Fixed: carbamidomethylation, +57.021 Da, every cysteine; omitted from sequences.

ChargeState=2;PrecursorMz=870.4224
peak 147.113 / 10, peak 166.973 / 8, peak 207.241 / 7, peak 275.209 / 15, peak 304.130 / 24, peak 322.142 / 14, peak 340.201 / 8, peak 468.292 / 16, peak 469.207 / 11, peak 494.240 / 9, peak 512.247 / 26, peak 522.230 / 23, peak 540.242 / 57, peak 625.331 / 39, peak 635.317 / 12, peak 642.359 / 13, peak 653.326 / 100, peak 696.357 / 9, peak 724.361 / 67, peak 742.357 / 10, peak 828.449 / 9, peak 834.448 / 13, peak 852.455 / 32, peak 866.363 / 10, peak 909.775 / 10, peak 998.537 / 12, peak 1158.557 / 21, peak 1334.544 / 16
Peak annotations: 147.113 (y1+ +K) | 275.209 (y2+ +K) | 998.537 (y8+) | 1158.557 (y9+ +C) | 322.142 (b3+ +ASY) | 469.207 (b4+ +F) | 304.130 (b3-H2O+) | 1334.544 (b11-H2O+)
Peptide: ASYFICHDQETIKK
Match confidence: highly likely
Not ruled out: nothing close
Molecular formula: C77H118N20O24S | Calculated monoisotopic mass: 1738.8349 Da | Precursor error: -2.6 ppm | Intensity explained: 20% | Bonds covered: 6 of 13 | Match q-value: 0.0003 | From protein: Phosphopentomutase (PGM2, Q96G03) | Residues: 479-492 | Organism: Homo sapiens

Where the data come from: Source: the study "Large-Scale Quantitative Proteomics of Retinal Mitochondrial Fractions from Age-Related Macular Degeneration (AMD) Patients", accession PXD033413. The material is from Homo sapiens. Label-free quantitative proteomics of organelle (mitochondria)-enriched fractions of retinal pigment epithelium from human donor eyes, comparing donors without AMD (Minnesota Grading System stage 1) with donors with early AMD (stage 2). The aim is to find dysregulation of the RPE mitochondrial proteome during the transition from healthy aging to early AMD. Sample details: material: retinal pigment epithelium, organelle-enriched fraction; clinical group: early AMD (Minnesota Grading System stage 2). Peptides were generated by digestion with trypsin. The spectra were recorded on Orbitrap Fusion Lumos.